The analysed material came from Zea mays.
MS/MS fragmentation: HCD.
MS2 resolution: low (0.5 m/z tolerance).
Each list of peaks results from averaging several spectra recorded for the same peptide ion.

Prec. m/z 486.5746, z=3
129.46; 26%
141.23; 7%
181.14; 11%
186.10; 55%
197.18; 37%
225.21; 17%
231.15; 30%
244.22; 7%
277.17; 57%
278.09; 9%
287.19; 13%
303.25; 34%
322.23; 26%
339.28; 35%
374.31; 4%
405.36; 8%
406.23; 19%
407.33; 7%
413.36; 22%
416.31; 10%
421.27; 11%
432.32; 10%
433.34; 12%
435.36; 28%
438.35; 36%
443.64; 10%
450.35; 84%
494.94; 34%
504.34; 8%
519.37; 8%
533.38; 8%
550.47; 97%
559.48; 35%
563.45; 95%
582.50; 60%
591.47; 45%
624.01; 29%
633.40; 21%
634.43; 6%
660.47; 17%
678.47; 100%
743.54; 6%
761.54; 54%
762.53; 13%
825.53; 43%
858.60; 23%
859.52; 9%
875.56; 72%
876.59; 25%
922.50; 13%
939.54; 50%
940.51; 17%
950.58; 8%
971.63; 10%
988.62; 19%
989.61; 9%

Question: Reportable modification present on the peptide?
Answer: Yes (oxidation on M6).

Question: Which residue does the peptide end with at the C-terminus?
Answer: Lysine (K)

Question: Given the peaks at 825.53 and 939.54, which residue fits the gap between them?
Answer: A difference of 114.01 is observed; it matches asparagine (N), residue mass 114.04.

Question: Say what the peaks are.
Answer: b2 = 277.17, y2 = 303.25, b3 = 406.23, b3 13C = 407.33, y6 2+ = 413.36, y3-H2O = 432.32, y3-NH3 = 433.34, y3 = 450.35, b4 = 519.37, y4 = 563.45, y9 2+ = 591.47, b5 = 633.40, b5 13C = 634.43, y5-H2O = 660.47, y5 = 678.47, y6 = 825.53, y7-NH3 = 922.50, y7 = 939.54, y7 13C = 940.51

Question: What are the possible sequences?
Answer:
- FEELNM[+15.9949]DLFRK (99%)

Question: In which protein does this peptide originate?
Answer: Heat shock 70 kDa protein (HSP70, P11143), residues 306 to 316.

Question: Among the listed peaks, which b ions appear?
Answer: b2, b3, b4 and b5.